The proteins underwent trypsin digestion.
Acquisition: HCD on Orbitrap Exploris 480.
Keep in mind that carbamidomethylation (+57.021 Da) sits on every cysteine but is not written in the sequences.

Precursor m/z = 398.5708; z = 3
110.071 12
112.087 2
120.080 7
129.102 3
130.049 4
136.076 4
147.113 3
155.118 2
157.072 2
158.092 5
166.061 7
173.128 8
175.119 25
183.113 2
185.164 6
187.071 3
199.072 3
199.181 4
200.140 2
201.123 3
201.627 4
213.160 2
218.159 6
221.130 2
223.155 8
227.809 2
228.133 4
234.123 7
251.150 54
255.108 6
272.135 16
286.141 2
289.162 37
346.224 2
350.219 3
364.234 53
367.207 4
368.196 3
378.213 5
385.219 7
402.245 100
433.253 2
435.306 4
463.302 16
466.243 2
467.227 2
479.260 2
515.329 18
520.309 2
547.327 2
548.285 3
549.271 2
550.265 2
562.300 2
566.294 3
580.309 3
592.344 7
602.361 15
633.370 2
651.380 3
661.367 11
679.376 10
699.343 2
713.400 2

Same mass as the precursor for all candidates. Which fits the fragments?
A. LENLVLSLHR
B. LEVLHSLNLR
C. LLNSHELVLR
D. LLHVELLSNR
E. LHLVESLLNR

E, peptide LHLVESLLNR.

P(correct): 99%
Fragment assignments:
m/z 110.071: H immonium
m/z 112.087: R-NH3 immonium
m/z 158.092: y1-NH3
m/z 173.128: internal SL-CO
m/z 175.119: y1
m/z 183.113: internal SL-H2O
m/z 185.164: internal LV-CO
m/z 200.140: internal LN-CO
m/z 201.123: internal SL
m/z 201.627: y3²⁺
m/z 213.160: internal LV
m/z 223.155: a2
m/z 228.133: internal LN
m/z 251.150: b2
m/z 272.135: y2-NH3
m/z 289.162: y2
m/z 346.224: b3-H2O
m/z 350.219: internal HLV
m/z 364.234: b3
m/z 385.219: y3-NH3
m/z 402.245: y3
m/z 435.306: a4
m/z 463.302: b4
m/z 479.260: internal HLVE
m/z 515.329: y4
m/z 592.344: b5
m/z 602.361: y5
m/z 651.380: a6
m/z 661.367: b6-H2O
m/z 679.376: b6
m/z 713.400: y6-H2O